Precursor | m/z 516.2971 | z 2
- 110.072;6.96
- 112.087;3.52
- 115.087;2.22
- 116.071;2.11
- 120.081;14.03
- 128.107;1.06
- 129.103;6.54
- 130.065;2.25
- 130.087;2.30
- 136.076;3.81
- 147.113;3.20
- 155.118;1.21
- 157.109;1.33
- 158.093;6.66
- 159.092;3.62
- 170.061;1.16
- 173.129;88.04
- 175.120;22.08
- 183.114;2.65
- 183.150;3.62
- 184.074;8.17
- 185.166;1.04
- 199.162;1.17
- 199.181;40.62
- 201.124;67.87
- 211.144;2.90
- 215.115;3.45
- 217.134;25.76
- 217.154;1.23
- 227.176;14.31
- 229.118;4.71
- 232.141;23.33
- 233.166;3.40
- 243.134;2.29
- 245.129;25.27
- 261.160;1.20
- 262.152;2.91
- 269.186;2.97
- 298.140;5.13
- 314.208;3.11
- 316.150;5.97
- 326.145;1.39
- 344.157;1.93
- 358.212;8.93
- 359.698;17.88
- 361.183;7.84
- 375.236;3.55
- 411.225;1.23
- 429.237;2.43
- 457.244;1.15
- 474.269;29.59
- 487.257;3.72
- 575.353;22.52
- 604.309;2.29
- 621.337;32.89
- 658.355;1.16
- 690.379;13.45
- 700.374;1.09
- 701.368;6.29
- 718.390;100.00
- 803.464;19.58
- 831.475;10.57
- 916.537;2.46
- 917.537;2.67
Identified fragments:
175.12 → y1
232.14 → y2
361.18 → y3
474.27 → y4
621.34 → y5
718.39 → y6
359.70 → y6++
831.48 → y7
201.12 → b2
314.21 → b3
157.11 → y1-H2O
158.09 → y1-NH3
215.12 → y2-NH3
344.16 → y3-NH3
457.24 → y4-NH3
604.31 → y5-NH3
700.37 → y6-H2O
701.37 → y6-NH3
183.11 → b2-H2O
173.13 → a2
183.15 → int(LP-CO)
199.18 → int(LL-CO)
211.14 → int(LP)
217.13 → int(PF-CO)
227.18 → int(LL)
233.17 → int(FL-CO)
243.13 → int(LE)
245.13 → int(PF)
261.16 → int(FL)
358.21 → int(LPF)
487.26 → int(PFLE)
112.09 → Imm-R-NH3
120.08 → Imm-F
Peptide candidates:
1) SLLPFLEGR, 99%
Modified residues: none
Monoisotopic mass: 1030.5811 Da
Precursor mass error: -1.4 ppm
Share of listed intensity explained: 81%
From protein: Choline sulfatase (NCU08364, Q7SGQ1)
Protein's organism: Neurospora crassa
Order not shown by the fragments: S1-L2

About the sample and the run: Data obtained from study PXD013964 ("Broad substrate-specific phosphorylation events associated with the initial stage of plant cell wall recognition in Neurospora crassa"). Material from Neurospora crassa was analysed. Recorded for this sample: strain: FGSC 2489; genotype: wild type; medium: Vogel's salts, pre-grown on 2% sucrose; treatment: D-xylose; dose: 2 mM; time: 2 minute. Digestion of the proteins employed trypsin. The mass spectrometer was Q Exactive.